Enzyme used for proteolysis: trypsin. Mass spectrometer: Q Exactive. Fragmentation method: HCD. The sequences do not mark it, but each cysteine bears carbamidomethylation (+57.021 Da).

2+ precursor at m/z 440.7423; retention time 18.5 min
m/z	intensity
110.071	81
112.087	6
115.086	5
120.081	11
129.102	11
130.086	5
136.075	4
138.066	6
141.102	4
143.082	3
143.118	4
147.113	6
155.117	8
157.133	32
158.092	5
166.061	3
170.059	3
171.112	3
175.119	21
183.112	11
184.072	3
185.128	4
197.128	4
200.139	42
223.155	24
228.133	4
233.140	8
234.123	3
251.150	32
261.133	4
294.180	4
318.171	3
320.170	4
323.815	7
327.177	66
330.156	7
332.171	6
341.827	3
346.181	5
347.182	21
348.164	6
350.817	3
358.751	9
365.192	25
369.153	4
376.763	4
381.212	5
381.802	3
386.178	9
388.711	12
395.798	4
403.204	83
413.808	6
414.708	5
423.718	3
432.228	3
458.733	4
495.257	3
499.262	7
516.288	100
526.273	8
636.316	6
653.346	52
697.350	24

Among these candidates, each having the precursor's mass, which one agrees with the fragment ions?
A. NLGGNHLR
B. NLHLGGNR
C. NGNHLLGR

NLHLGGNR, listed as B. Matching b and y ions: 4 for A, 8 for B and 1 for C.

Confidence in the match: very high
Ion assignments:
110.071 H immonium
112.087 R-NH3 immonium
143.118 LG-CO internal
158.092 y1-NH3
171.112 LG internal
175.119 y1
200.139 a2
223.155 LH-CO internal
228.133 b2
251.150 LH internal
327.177 y6++
346.181 y3
347.182 b3-H2O
348.164 b3-NH3
365.192 b3
386.178 y4-NH3
403.204 y4
432.228 precursor-NH3++
499.262 y5-NH3
516.288 y5
636.316 y6-NH3
653.346 y6